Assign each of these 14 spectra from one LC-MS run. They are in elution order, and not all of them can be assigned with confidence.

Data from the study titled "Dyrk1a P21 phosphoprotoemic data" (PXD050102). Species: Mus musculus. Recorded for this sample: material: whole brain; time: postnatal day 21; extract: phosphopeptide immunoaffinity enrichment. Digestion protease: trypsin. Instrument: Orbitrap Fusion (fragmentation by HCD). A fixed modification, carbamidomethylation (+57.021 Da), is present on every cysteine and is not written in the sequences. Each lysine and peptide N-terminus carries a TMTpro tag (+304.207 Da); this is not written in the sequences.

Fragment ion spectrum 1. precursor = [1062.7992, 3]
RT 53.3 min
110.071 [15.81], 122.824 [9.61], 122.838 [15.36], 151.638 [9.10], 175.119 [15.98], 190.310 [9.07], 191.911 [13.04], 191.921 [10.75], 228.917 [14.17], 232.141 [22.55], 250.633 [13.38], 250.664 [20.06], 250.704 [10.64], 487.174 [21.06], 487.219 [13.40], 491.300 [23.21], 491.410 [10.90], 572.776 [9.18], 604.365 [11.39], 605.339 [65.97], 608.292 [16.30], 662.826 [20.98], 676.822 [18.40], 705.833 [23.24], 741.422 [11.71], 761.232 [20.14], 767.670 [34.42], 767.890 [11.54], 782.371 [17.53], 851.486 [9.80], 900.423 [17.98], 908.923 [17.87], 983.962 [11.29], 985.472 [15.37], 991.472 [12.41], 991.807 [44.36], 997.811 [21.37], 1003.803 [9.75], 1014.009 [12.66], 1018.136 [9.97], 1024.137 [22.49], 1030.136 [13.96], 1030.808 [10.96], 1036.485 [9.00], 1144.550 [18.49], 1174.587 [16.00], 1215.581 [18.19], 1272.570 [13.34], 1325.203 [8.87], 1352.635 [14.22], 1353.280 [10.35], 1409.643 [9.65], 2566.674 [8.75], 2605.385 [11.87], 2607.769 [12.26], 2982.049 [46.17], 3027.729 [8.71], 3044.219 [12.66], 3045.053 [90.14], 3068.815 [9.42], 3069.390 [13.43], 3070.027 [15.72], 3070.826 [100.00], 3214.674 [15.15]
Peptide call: ELGHCGGEAHGPGPSS[+79.9663]PAASSSS[+79.9663]PYLGR
Confidence: 60%
Competing matches: ELGHCGGEAHGPGPSS[+79.9663]PAAS[+79.9663]SSSPYLGR [10%]; ELGHCGGEAHGPGPSS[+79.9663]PAASS[+79.9663]SSPYLGR [10%]; ELGHCGGEAHGPGPSS[+79.9663]PAASSS[+79.9663]SPYLGR [5%]
Species: Mus musculus
Fragment ions, assuming the first: 605.339 y5 | 232.141 y2 | 1144.550 b8 | 676.822 b10²⁺ | 1215.581 b9 | 908.923 b16-H3PO4²⁺ | 782.371 b13²⁺ | 608.292 b9²⁺ | 1174.587 y12-H3PO4 | 175.119 y1 | 110.071 imm(H) | 1352.635 b10 | 1030.136 precursor-H3PO4³⁺ | 1272.570 y12 | 741.422 b4 | 604.365 b3 | 1409.643 b11 | 572.776 b8²⁺

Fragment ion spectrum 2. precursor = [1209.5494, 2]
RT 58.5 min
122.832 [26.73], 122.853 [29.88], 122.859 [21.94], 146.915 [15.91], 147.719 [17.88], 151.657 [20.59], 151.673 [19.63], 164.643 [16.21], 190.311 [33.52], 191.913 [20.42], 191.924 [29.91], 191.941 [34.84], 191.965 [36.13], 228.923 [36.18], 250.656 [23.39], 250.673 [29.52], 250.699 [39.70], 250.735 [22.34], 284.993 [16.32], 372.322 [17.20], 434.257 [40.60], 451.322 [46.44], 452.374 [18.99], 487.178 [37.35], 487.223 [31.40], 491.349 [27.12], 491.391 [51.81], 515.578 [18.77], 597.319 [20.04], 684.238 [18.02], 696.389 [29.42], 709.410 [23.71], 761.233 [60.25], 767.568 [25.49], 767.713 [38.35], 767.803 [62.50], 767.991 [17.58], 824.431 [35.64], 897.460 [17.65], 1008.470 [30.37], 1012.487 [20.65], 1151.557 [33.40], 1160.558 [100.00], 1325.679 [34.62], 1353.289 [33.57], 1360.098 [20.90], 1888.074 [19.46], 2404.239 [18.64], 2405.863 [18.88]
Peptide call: EYVSNDATQS[+79.9663]DDEEK
Confidence: 80%
Competing matches: EYVSNDAT[+79.9663]QSDDEEK [20%]
Species: Mus musculus
Fragment ions, assuming the first: 1160.558 precursor-H3PO4²⁺ | 451.322 y1 | 434.257 b1 | 824.431 y4 | 1008.470 y6-H3PO4 | 696.389 b3 | 709.410 y3 | 1012.487 b6 | 597.319 b2 | 897.460 b5

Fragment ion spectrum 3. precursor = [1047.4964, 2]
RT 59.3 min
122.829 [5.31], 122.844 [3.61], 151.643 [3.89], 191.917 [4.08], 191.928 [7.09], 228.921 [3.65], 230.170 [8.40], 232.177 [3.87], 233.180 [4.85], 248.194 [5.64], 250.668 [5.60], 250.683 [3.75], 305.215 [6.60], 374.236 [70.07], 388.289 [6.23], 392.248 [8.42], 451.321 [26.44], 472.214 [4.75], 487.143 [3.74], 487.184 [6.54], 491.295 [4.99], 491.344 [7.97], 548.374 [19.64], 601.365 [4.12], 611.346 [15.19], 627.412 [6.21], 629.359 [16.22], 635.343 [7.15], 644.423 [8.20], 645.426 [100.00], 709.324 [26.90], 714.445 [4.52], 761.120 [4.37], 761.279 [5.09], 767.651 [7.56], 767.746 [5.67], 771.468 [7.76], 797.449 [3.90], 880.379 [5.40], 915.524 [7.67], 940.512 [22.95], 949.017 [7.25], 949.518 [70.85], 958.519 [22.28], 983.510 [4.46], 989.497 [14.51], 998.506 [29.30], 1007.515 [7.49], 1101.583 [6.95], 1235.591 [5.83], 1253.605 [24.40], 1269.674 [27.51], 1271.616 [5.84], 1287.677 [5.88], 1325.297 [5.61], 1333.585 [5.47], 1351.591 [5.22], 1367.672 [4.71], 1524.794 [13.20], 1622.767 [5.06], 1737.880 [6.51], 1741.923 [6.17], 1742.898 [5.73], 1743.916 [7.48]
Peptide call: S[+79.9663]PGTPAGEGSGS[+79.9663]PPK
Confidence: 99%
Competing matches: none
Formula: C71[13C]14H140N18[15N]4O34P2; Species: Mus musculus
Fragment ions: 645.426 y3 | 998.506 precursor-H3PO4²⁺ | 1269.674 y11-H3PO4 | 709.324 b4-H2O | 451.321 y1 | 548.374 y2 | 629.359 b4-H3PO4 | 1524.794 y14-H3PO4 | 771.468 y5-H3PO4 | 915.524 y7-H3PO4 | 635.343 y11-H3PO4²⁺ | 1101.583 y9-H3PO4 | 305.215 intact tag | 627.412 y3-H2O | 1351.591 b12-H3PO4 | 1622.767 y14 | 472.214 b1 | 714.445 y4-H3PO4 | 983.510 b8-H3PO4 | 797.449 b6-H3PO4

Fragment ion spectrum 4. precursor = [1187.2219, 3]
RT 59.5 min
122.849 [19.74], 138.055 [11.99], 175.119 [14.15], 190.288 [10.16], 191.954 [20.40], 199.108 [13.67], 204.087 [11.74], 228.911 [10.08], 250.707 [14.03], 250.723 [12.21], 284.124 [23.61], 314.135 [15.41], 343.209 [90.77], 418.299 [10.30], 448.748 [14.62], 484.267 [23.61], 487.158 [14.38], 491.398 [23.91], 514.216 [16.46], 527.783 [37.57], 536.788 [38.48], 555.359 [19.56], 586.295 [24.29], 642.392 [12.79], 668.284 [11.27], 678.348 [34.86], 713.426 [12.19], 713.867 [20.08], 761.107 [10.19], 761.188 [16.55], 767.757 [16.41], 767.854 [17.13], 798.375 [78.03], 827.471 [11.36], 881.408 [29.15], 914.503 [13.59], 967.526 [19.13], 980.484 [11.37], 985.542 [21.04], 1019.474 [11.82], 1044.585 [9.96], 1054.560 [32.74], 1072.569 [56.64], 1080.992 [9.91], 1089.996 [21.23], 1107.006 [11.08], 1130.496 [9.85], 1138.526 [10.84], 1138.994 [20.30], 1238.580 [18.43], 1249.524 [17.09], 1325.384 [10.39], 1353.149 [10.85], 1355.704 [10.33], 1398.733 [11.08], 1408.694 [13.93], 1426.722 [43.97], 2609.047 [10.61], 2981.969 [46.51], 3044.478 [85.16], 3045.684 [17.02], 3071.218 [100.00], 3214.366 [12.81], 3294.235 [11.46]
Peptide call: IHSANSASPEGAPTDAENGISGNVT[+79.9663]PDQDPAR
Confidence: 99%
Competing matches: none
Formula: C137[13C]7H229N42[15N]2O59P; Species: Mus musculus
Fragment ions: 343.209 y3 | 798.375 y7 | 1072.569 b8 | 1426.722 b12 | 536.788 b8²⁺ | 527.783 b8-H2O²⁺ | 678.348 b11²⁺ | 1054.560 b8-H2O | 881.408 y8-H3PO4 | 586.295 y5 | 284.124 internal PEG | 484.267 b7-H2O²⁺ | 985.542 b7 | 713.867 b12²⁺ | 555.359 b2 | 967.526 b7-H2O | 1238.580 y12-H3PO4 | 1249.524 y11 | 514.216 internal PTDAE | 314.135 internal SPE | 448.748 b6-H2O²⁺ | 175.119 y1 | 199.108 internal PT | 914.503 b6 | 642.392 b3 | 713.426 b4 | 980.484 y9-H3PO4 | 827.471 b5 | 1398.733 a12 | 418.299 b1

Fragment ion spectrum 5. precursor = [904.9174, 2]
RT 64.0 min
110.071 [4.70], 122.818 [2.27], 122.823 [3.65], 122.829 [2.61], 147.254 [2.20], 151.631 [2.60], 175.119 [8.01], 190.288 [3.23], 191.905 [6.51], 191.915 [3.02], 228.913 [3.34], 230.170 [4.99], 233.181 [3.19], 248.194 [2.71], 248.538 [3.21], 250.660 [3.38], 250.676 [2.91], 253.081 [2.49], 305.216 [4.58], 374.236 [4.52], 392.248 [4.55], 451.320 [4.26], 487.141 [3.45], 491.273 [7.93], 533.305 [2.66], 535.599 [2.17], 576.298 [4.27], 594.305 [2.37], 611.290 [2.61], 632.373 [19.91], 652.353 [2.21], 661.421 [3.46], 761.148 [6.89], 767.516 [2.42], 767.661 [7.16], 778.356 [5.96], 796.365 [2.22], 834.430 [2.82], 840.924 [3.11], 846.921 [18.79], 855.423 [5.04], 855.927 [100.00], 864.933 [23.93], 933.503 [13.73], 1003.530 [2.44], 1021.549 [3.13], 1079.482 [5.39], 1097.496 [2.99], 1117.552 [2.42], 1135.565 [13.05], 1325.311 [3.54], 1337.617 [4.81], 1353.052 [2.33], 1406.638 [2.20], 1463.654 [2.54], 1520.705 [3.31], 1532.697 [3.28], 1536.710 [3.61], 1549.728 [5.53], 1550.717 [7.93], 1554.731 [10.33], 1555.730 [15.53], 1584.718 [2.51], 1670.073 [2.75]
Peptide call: S[+79.9663]SDSDVSDVSAISR
Confidence: 80%
Competing matches: SS[+79.9663]DSDVSDVSAISR [10%]; SSDS[+79.9663]DVSDVSAISR [5%]
Species: Mus musculus
Fragment ions, assuming the first: 855.927 precursor-H3PO4²⁺ | 632.373 y6 | 933.503 y9 | 1135.565 y11 | 175.119 y1 | 778.356 b5-H3PO4 | 1079.482 b8-H3PO4 | 1337.617 y13 | 305.216 intact tag | 576.298 b3-H3PO4 | 834.430 y8 | 533.305 y5 | 1117.552 y11-H2O

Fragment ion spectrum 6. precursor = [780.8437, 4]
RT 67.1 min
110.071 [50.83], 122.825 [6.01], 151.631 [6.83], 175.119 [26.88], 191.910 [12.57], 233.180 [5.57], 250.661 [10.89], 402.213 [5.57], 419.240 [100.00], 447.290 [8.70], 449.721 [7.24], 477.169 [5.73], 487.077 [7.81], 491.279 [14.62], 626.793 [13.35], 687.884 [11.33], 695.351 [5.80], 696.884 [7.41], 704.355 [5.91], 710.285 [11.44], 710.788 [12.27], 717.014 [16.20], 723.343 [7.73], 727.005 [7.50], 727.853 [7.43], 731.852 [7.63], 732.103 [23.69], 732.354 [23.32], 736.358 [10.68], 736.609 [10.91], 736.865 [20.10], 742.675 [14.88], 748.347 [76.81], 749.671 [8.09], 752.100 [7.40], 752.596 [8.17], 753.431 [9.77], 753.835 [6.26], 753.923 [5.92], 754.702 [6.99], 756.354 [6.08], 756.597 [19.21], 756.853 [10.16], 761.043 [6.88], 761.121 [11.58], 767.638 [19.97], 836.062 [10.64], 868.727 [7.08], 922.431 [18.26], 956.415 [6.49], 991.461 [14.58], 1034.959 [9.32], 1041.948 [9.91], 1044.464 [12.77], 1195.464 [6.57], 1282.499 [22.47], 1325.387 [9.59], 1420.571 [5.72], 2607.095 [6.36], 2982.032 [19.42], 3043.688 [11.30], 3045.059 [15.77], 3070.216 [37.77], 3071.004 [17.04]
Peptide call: SKS[+79.9663]AS[+79.9663]EETLHSCNEEEDPFR
Confidence: 30%
Competing matches: S[+79.9663]KSAS[+79.9663]EETLHSCNEEEDPFR [30%]; SKS[+79.9663]ASEET[+79.9663]LHSCNEEEDPFR [10%]; S[+79.9663]KSASEET[+79.9663]LHSCNEEEDPFR [10%]
Species: Mus musculus
Fragment ions, assuming the first: 419.240 y3 | 110.071 imm(H) | 175.119 y1 | 1282.499 y10 | 710.788 y11²⁺ isotope | 710.285 y11²⁺ | 1034.959 b12-NH3²⁺ | 447.290 b3-H3PO4²⁺ | 1195.464 y9 | 756.354 precursor-H3PO4⁴⁺ | 695.351 b7-H3PO4²⁺ | 402.213 y3-NH3

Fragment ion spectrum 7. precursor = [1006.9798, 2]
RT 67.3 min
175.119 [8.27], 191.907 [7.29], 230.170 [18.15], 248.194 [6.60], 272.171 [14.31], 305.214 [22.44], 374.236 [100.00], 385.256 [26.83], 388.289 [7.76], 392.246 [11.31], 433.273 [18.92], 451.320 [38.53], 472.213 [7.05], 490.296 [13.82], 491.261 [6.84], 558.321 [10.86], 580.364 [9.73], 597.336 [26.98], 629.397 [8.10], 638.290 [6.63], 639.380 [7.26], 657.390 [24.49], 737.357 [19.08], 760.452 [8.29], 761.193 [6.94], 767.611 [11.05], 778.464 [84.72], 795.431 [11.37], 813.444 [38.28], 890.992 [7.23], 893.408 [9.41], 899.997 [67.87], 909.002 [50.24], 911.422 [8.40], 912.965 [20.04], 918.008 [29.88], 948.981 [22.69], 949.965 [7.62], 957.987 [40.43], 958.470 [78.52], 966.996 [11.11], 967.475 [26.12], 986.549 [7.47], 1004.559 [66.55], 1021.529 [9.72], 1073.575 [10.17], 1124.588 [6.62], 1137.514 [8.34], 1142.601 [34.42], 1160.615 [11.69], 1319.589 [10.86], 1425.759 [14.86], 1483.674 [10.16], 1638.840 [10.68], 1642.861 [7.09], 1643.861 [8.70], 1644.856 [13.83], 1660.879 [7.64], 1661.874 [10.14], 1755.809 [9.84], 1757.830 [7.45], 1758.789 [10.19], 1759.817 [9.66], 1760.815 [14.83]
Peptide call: S[+79.9663]PSVSS[+79.9663]PEPTEK
Confidence: 90%
Competing matches: S[+79.9663]PSVS[+79.9663]SPEPTEK [5%]
Formula: C68[13C]14H137N15[15N]4O34P2; Species: Mus musculus
Fragment ions, assuming the first: 778.464 y4 | 1004.559 y6 | 957.987 precursor-H3PO4²⁺ | 451.320 y1 | 657.390 b4-H3PO4 | 305.214 intact tag | 737.357 b4-H2O | 1160.615 y8-H3PO4 | 558.321 b3-H3PO4 | 1073.575 y7-H3PO4 | 580.364 y2 | 911.422 b6-H3PO4 | 1137.514 b8-H3PO4 | 760.452 y4-H2O | 986.549 y6-H2O | 472.213 b1 | 638.290 b3-H2O

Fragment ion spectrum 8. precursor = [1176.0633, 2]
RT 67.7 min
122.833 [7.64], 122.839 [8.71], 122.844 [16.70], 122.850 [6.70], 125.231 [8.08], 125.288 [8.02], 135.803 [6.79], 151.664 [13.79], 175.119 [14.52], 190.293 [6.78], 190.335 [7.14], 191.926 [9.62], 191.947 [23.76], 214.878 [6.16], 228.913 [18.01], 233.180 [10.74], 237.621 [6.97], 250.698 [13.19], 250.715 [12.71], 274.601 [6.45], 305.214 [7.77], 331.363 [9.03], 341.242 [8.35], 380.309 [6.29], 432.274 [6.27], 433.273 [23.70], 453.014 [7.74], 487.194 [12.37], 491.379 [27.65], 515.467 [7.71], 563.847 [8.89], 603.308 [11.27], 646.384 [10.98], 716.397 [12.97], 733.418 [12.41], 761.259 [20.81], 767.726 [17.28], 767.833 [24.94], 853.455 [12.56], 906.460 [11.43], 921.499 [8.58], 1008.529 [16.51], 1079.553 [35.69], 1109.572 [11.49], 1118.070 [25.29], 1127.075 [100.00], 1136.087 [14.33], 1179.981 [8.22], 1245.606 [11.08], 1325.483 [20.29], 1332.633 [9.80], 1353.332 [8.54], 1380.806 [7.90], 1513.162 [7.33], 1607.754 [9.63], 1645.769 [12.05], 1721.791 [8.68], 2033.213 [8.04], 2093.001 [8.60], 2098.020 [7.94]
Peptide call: QVNSTSSPS[+79.9663]PEHLLAEDR
Confidence: 99%
Competing matches: none
Formula: C89[13C]7H157N26[15N]2O38P; Species: Mus musculus
Fragment ions: 1127.075 precursor-H3PO4²⁺ | 1079.553 y9 | 433.273 b1 | 1008.529 b7 | 175.119 y1 | 716.397 y6 | 853.455 y7 | 733.418 b4 | 603.308 y5 | 646.384 b3 | 1607.754 y15-H3PO4 | 921.499 b6 | 305.214 intact tag

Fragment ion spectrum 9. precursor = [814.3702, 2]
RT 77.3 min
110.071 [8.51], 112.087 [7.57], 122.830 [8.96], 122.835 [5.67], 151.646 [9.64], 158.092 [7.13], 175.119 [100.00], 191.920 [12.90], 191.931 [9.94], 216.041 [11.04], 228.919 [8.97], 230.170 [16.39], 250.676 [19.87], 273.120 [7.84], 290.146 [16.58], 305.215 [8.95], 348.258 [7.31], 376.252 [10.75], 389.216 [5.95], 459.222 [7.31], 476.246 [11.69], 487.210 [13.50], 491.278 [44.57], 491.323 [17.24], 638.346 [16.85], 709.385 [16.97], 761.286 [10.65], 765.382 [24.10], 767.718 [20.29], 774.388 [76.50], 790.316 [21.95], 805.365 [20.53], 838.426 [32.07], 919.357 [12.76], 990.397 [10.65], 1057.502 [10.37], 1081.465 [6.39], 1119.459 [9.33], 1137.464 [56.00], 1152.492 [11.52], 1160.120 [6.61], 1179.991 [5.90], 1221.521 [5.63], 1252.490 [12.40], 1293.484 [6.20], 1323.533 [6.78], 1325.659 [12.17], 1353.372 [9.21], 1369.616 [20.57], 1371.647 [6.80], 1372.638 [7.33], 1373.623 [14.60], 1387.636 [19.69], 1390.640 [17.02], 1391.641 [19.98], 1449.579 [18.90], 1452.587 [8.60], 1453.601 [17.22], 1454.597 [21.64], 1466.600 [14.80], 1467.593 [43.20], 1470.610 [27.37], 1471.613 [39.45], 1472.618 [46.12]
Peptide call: ADFAEY[+79.9663]ASVDR
Confidence: 99%
Competing matches: none
Formula: C62[13C]7H104N15[15N]2O26P; Species: Mus musculus
Fragment ions: 175.119 y1 | 1137.464 y9 | 491.278 b2 | 838.426 b5 | 765.382 precursor-H3PO4²⁺ | 790.316 y6 | 805.365 precursor-H2O²⁺ | 709.385 b4 | 638.346 b3 | 290.146 y2 | 919.357 y7 | 1252.490 y10 | 476.246 y4 | 1152.492 b7 | 216.041 imm(Y(ph)) | 376.252 b1 | 990.397 y8 | 1119.459 y9-H2O | 305.215 intact tag | 273.120 y2-NH3 | 112.087 imm(R-NH3) | 348.258 a1 | 459.222 y4-NH3 | 158.092 y1-NH3 | 1081.465 b6 | 389.216 y3 | 1221.521 b8-H2O

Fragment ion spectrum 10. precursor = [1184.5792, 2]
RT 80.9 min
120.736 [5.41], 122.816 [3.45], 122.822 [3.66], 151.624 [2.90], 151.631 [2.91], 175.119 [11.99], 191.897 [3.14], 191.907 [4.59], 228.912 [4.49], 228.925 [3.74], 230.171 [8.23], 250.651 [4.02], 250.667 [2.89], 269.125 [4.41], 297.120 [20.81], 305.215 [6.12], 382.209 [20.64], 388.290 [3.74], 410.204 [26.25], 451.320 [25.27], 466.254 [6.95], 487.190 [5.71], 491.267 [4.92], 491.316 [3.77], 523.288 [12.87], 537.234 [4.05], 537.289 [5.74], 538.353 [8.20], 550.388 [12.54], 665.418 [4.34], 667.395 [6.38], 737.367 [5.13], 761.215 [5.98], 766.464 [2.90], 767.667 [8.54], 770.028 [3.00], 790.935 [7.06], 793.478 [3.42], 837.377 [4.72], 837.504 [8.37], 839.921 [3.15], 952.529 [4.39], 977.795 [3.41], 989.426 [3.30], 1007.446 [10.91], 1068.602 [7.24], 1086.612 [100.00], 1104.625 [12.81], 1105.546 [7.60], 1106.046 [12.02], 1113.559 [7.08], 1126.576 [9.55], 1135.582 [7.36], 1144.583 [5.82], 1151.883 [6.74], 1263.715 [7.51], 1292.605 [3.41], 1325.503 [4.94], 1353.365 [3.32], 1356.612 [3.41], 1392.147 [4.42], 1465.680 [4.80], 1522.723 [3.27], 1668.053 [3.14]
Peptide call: CEENTS[+79.9663]PTLDAVESK
Confidence: 80%
Competing matches: CEENT[+79.9663]SPTLDAVESK [10%]
Species: Mus musculus
Fragment ions, assuming the first: 451.320 y1 | 1007.446 b6-H3PO4 | 837.504 y5 | 538.353 y2 | 1263.715 y9 | 1135.582 precursor-H3PO4²⁺ | 667.395 y3 | 305.215 intact tag | 837.377 b4 | 952.529 y6 | 766.464 y4

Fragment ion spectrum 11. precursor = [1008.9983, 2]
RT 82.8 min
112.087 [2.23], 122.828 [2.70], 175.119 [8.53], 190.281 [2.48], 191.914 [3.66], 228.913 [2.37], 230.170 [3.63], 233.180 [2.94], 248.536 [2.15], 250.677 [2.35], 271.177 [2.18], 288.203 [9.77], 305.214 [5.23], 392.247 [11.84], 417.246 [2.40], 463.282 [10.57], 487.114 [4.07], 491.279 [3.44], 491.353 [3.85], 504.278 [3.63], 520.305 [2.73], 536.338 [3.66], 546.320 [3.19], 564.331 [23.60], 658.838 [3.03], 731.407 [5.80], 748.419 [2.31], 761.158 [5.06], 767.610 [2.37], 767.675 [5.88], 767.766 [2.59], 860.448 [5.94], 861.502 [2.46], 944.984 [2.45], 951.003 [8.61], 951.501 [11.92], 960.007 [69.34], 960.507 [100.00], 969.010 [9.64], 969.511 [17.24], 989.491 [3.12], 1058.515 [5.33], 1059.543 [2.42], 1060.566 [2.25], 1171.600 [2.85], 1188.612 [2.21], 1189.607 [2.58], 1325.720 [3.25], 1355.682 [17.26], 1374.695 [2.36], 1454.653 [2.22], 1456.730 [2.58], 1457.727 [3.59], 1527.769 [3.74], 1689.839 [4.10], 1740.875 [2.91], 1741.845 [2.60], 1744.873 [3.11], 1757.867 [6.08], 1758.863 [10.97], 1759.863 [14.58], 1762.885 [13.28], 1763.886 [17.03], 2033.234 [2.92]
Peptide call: SATPSLS[+79.9663]EEQVSELR
Confidence: 99%
Competing matches: none
Formula: C75[13C]7H139N20[15N]2O34P; Species: Mus musculus
Fragment ions: 960.507 precursor-H3PO4²⁺ isotope | 960.007 precursor-H3PO4²⁺ | 564.331 b3 | 1355.682 y12-H3PO4 | 392.247 b1 | 463.282 b2 | 288.203 y2 | 175.119 y1 | 860.448 y7 | 731.407 y6 | 1058.515 y9-H3PO4 | 305.214 intact tag | 1527.769 y14-H3PO4 | 536.338 a3 | 504.278 y4 | 1457.727 y13-H3PO4 isotope | 546.320 b3-H2O | 989.491 y8 | 1171.600 y10-H3PO4 | 1456.730 y13-H3PO4 | 1189.607 b9-H3PO4 isotope | 861.502 b6 | 417.246 y3 | 748.419 b5 | 112.087 imm(R-NH3) | 1188.612 b9-H3PO4 | 271.177 y2-NH3

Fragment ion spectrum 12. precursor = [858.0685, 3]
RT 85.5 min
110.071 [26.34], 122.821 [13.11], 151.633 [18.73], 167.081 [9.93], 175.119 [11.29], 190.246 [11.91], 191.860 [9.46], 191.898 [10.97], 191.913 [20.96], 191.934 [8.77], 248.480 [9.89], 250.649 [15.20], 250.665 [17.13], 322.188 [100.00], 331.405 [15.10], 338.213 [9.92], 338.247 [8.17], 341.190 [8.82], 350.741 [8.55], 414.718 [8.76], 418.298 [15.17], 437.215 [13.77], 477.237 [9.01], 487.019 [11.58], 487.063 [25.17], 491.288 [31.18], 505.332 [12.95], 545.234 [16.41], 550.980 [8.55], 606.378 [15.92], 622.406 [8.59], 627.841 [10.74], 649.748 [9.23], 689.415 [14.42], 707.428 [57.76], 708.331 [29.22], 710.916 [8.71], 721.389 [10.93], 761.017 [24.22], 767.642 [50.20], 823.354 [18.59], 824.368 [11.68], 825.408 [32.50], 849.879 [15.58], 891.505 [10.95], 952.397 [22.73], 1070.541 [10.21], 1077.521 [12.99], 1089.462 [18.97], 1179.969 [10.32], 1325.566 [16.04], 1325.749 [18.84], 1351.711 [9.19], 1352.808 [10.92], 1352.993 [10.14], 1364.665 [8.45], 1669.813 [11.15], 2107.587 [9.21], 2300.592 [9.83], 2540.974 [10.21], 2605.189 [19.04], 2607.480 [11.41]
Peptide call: LSTTPSPTNS[+79.9663]LHEDGVDDFR
Confidence: 60%
Competing matches: LSTTPSPT[+79.9663]NSLHEDGVDDFR [25%]; LSTTPS[+79.9663]PTNSLHEDGVDDFR [10%]
Species: Mus musculus
Fragment ions, assuming the first: 322.188 y2 | 707.428 b4 | 825.408 precursor-H3PO4³⁺ | 708.331 y6 | 110.071 imm(H) | 952.397 y8 | 1089.462 y9 | 823.354 y7 | 545.234 y9²⁺ | 606.378 b3 | 418.298 b1 | 689.415 b4-H2O | 437.215 y3 | 505.332 b2 | 175.119 y1 | 891.505 b6

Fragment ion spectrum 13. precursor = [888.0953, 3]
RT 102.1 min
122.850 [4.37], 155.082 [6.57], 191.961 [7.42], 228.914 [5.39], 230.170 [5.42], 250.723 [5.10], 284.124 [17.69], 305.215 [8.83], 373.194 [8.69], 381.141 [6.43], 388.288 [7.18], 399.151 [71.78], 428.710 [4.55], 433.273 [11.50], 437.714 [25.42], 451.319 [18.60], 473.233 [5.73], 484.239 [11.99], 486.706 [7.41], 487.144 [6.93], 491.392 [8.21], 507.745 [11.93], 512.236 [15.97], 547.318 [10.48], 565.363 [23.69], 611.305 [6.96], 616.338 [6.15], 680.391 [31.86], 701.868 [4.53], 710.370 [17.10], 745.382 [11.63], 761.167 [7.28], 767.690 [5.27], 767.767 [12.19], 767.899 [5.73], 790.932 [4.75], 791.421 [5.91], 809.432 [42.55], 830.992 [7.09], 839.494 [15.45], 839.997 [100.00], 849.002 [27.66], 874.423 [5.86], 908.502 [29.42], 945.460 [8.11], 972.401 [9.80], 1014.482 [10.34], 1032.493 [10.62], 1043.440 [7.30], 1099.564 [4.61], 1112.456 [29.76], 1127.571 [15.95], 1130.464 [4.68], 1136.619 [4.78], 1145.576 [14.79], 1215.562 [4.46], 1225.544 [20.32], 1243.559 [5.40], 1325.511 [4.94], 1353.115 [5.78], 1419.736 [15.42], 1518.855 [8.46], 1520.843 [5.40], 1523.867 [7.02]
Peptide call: QNS[+79.9663]EEASLPGEDIVEDNK
Confidence: 99%
Competing matches: none
Formula: C96[13C]14H179N24[15N]4O45P; Species: Mus musculus
Fragment ions: 399.151 internal PGED | 809.432 y4 | 680.391 y3 | 1112.456 b7-H2O | 908.502 y5 | 565.363 y2 | 1225.544 b8-H2O | 451.319 y1 | 284.124 internal PGE | 710.370 y10²⁺ | 512.236 internal PGEDI | 1419.736 y10 | 1145.576 b8-H3PO4 | 745.382 b4-H3PO4 | 433.273 b1 | 1032.493 b7-H3PO4 | 547.318 b2 | 972.401 b5 | 305.215 intact tag | 945.460 b6-H3PO4 | 1043.440 b6 | 611.305 internal PGEDIV | 155.082 internal PG | 616.338 b3-H3PO4 | 791.421 y4-H2O | 874.423 b5-H3PO4 | 1243.559 b8 | 1136.619 y7 | 1130.464 b7 | 1215.562 a8

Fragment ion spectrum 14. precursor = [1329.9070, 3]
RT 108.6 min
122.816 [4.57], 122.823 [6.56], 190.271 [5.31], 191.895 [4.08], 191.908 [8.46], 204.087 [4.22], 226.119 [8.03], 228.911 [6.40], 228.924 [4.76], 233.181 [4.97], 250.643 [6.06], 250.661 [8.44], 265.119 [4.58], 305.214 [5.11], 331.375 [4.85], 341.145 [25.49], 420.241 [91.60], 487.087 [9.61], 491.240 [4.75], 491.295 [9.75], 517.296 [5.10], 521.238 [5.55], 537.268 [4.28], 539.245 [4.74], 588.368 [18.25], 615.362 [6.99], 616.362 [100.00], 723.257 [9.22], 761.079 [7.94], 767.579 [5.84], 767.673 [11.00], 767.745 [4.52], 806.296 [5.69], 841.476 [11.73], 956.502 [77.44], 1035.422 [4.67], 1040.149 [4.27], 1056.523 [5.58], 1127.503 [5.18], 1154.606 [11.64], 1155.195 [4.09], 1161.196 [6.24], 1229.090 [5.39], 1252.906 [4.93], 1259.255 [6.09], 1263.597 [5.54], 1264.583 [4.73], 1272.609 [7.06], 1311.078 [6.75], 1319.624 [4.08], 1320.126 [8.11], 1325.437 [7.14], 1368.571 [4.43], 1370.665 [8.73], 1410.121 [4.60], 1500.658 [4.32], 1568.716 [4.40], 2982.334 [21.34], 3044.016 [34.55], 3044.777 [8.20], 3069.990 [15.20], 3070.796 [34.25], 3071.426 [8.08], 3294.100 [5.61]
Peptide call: DPVPQDPTPQNLACHHSQES[+79.9663]LTSQES[+79.9663]EDTYL
Confidence: 10%
Competing matches: DPVPQDPTPQNLACHHS[+79.9663]QESLTSQES[+79.9663]EDTYL [10%]; DPVPQDPTPQNLACHHSQES[+79.9663]LTS[+79.9663]QESEDTYL [10%]; DPVPQDPTPQNLACHHS[+79.9663]QESLTS[+79.9663]QESEDTYL [5%]
Fragment ions, assuming the first: 616.362 b3 | 420.241 b1 | 956.502 b6 | 341.145 internal PQD | 588.368 a3 | 841.476 b5 | 1154.606 b8 | 1320.126 b21-H3PO4²⁺ isotope | 226.119 internal PQ | 1056.523 b16²⁺ | 305.214 intact tag | 517.296 b2 | 539.245 internal PQDPT | 265.119 internal TY | 1368.571 y23-H3PO4²⁺ | 537.268 internal PVPQD | 1319.624 b21-H3PO4²⁺